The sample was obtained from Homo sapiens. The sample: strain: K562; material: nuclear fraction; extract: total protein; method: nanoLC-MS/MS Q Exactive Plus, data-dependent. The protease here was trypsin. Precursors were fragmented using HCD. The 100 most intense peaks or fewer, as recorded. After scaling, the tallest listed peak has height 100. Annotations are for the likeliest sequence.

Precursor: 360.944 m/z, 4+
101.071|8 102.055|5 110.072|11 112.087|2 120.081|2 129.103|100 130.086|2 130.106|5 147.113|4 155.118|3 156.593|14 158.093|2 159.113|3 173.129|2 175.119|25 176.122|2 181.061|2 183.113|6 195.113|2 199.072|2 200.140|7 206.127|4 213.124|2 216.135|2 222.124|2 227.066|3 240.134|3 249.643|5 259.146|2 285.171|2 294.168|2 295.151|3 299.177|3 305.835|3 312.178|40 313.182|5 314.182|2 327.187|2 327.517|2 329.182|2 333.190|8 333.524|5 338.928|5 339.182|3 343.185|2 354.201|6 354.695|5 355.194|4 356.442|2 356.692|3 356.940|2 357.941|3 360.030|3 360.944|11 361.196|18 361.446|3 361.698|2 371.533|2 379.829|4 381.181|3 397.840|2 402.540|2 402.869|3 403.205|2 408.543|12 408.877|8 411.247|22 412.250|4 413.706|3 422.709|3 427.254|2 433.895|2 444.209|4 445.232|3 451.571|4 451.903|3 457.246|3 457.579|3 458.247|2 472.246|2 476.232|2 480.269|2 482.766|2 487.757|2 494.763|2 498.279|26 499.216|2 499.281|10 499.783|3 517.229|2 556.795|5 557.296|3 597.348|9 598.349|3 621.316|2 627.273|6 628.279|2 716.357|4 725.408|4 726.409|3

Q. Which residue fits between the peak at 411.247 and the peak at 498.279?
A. gap=87.032; residue=serine (S); residue mass=87.032

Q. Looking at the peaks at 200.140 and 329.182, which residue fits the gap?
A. Delta = 129.042; match: glutamate (E) (residue mass 129.043).

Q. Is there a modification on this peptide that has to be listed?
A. No modifications to list.

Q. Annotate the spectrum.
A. 175.12 [y1 +R], 312.18 [y2 +H], 156.59 [y2++], 411.25 [y3 +V], 206.13 [y3++], 498.28 [y4 +S], 249.64 [y4++], 597.35 [y5 +V], 299.18 [y5++], 725.41 [y6 +Q], 427.25 [y7++ +K], 285.17 [y7+++], 333.19 [y9+++ +GS], 556.80 [y10++ +D], 371.53 [y10+++], 621.32 [y11++ +E], 457.25 [y12+++ +K], 343.19 [y12++++], 200.14 [b2 +AK], 329.18 [b3 +E], 444.21 [b4 +D], 716.36 [b7 +GSK], 422.71 [b8++ +Q], 472.25 [b9++ +V], 158.09 [y1-NH3], 294.17 [y2-H2O], 295.15 [y2-NH3], 480.27 [y4-H2O], 354.20 [y6-H2O++], 354.70 [y6-NH3++], 183.11 [b2-NH3], 413.71 [b8-H2O++], 356.44 [precursor-H2O++++], 360.94 [precursor++++], 216.14 [SK internal], 101.07 [Q immonium], 102.06 [E immonium], 110.07 [H immonium], 112.09 [R-NH3 immonium], 176.12 [y1 M+1], 313.18 [y2 M+1], 314.18 [y2 M+2], 333.52 [y9+++ M+1], 355.19 [y6-NH3++ M+1], 356.69 [precursor-H2O++++ M+1], 356.94 [precursor-H2O++++ M+2], 361.20 [precursor++++ M+1], 361.45 [precursor++++ M+2], 361.70 [precursor++++ M+3], 412.25 [y3 M+1], 457.58 [y12+++ M+1], 499.28 [y4 M+1], 557.30 [y10++ M+1], 598.35 [y5 M+1], 726.41 [y6 M+1]

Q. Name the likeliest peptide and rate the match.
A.
* AKEDGSKQVSVHR, 99%